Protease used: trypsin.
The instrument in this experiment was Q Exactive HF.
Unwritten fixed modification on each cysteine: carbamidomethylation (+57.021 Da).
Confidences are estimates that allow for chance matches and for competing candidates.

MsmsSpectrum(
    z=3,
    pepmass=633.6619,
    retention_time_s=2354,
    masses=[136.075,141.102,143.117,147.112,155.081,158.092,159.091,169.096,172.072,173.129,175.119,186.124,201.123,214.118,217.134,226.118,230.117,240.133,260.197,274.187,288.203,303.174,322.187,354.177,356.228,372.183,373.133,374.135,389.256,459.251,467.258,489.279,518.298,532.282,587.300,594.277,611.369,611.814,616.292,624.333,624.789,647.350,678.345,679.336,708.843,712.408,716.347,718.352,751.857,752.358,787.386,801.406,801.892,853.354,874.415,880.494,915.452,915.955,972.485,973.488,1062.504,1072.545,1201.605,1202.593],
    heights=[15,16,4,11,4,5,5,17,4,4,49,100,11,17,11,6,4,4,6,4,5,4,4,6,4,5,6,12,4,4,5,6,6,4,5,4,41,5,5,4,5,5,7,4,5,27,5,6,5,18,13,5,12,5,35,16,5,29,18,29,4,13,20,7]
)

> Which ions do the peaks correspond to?
175.119: y1, 322.187: y2, 459.251: y3, 587.300: y4, 716.347: y5, 787.386: y6, 874.415: y7, 973.488: y8, 1072.545: y9, 1201.605: y10, 214.118: b2, 158.092: y1-NH3, 186.124: a2, 356.228: int. GGKI

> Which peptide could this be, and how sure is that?
NVEGGKIEVVSAEQHFR (prob. 0.99)